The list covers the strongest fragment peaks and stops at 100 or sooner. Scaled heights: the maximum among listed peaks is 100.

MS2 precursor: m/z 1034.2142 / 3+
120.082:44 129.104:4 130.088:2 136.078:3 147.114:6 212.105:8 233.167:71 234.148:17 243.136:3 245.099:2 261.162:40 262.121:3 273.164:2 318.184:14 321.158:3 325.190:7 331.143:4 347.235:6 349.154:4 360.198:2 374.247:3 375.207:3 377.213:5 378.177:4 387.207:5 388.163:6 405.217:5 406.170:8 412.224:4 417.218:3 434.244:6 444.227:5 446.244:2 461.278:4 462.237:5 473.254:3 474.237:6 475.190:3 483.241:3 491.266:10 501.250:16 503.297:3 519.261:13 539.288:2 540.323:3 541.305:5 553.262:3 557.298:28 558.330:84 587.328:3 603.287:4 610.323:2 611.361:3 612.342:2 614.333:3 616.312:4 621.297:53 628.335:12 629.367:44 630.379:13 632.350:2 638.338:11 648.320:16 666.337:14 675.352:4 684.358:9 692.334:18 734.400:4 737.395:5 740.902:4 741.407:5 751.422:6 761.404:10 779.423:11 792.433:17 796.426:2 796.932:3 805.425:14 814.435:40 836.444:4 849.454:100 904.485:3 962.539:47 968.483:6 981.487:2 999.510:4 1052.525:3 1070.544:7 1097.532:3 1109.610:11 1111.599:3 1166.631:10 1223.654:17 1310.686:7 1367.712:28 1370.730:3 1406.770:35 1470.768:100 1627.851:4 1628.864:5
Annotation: y1 +K (147.114); y2 +S (234.148); y3 +L (347.235); y4 +N (461.278); y5 +P (558.330); y6 +A (629.367); y7 +Y (792.433); y8 +G (849.454); y9 +I (962.539); y10 +F (1109.610); y11 +G (1166.631); y12 +G (1223.654); y13 +S (1310.686); y14 +G (1367.712); y14++ (684.358); y15++ +L (740.902); y16 +F (1627.851); y16++ (814.435); b2 +LE (243.136); y1-H2O (129.104); y1-NH3 (130.088); y5-H2O (540.323); y5-NH3 (541.305); y6-H2O (611.361); y6-NH3 (612.342); y14-H2O++ (675.352); y16-H2O++ (805.425); y26-NH3++ (1370.730); int PN (212.105); int FL-CO (233.167); int FL (261.162); int GGF (262.121); int FLG (318.184); int PNL (325.190); int SGGF (349.154); int YPV (360.198); int GGFI (375.207); int FLGS (405.217); int PNLS (412.224); F immonium (120.082); Y immonium (136.078); y15++ isotope (741.407); y16 isotope (1628.864)
Peptide candidates:
- LETKYPVVSDGKRFLGSGGFIGYAPNLSK, 90%
Modified residues: none | Share of listed intensity explained: 58% | Protein's organism: Homo sapiens | Order not fixed by the main ion series: L1-E2, T3-R13

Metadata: Organism: Homo sapiens. Protein digestion was performed with trypsin. The fragmentation method was HCD.